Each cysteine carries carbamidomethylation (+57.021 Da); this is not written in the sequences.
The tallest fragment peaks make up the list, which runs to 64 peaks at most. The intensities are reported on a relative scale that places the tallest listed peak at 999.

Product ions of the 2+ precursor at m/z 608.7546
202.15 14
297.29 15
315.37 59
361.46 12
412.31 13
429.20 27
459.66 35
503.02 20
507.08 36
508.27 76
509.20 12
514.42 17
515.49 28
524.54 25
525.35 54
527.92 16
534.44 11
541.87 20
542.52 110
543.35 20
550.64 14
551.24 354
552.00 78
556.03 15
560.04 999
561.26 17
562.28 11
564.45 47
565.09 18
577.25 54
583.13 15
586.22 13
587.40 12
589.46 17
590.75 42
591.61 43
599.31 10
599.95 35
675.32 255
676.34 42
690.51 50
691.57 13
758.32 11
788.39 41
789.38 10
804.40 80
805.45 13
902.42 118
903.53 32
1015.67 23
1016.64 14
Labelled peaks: 508.27 y4; 675.32 y5 +S(+79.97); 788.39 y6 +I; 902.42 y7 +N; 1015.67 y8 +L; 315.37 b3 +NSL; 429.20 b4 +N; 542.52 b5 +I; 577.25 y5-H3PO4; 690.51 y6-H3PO4; 804.40 y7-H3PO4; 503.02 y9-H3PO4++; 524.54 b5-H2O; 525.35 b5-NH3; 515.49 b9-H3PO4++; 560.04 precursor-H3PO4++; 599.95 precursor-H2O++; 509.20 y4 iso1; 543.35 b5 iso1; 676.34 y5 iso1; 691.57 y6-H3PO4 iso1; 789.38 y6 iso1; 805.45 y7-H3PO4 iso1; 903.53 y7 iso1; 1016.64 y8 iso1
Leading candidate: NSLNIS(+79.97)M(+15.99)RDA 99%
Modifications: phosphorylation on S6 and oxidation on M7
Chemical formula: C44H78N15O21PS
Mass error: -0.7 ppm
Matched intensity: 71%
Bonds covered: 5 of 9
From protein: Calcium-dependent protein kinase 5 (CPK5, Q38871)
Protein positions: 547-556
Neutral mass: 1215.495 Da
Residues whose order the peaks leave open: N1-S2, M7-A10

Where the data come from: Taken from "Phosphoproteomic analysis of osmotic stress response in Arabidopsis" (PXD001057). Taxon: Arabidopsis thaliana. The peptides were measured on LTQ Orbitrap. Expect fragment mass errors of up to 0.5 m/z.